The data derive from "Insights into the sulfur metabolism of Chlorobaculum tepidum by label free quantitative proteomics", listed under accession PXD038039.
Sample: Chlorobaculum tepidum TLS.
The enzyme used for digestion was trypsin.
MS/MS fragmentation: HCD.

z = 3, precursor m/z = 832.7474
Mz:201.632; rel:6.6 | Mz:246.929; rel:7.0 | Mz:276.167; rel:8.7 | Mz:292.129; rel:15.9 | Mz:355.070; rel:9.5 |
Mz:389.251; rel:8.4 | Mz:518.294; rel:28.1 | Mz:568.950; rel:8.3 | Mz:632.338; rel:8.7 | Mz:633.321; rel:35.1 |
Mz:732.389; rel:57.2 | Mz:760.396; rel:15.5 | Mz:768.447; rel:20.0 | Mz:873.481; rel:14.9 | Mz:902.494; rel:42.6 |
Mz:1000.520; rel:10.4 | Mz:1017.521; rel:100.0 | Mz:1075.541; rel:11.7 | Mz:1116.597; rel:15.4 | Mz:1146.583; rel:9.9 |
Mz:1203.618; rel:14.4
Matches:
  VAIGQYQLSDAM(ox)SVDAVVDEITR - 99%
Mods: oxidation on M12; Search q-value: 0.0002; Protein: tRNA pseudouridine synthase B (truB, Q8KFS9); Protein positions: 211-233; Species: Chlorobaculum tepidum
Peak assignments:
Mz:201.632; rel:6.6; ion:? | Mz:246.929; rel:7.0; ion:? | Mz:276.167; rel:8.7; ion:y2 | Mz:292.129; rel:15.9; ion:QY internal | Mz:355.070; rel:9.5; ion:? |
Mz:389.251; rel:8.4; ion:y3 | Mz:518.294; rel:28.1; ion:y4 | Mz:568.950; rel:8.3; ion:? | Mz:632.338; rel:8.7; ion:b6 | Mz:633.321; rel:35.1; ion:y5 |
Mz:732.389; rel:57.2; ion:y6 | Mz:760.396; rel:15.5; ion:b7 | Mz:768.447; rel:20.0; ion:? | Mz:873.481; rel:14.9; ion:b8 | Mz:902.494; rel:42.6; ion:y8 |
Mz:1000.520; rel:10.4; ion:? | Mz:1017.521; rel:100.0; ion:y9 | Mz:1075.541; rel:11.7; ion:b10 | Mz:1116.597; rel:15.4; ion:y10 | Mz:1146.583; rel:9.9; ion:b11 |
Mz:1203.618; rel:14.4; ion:y11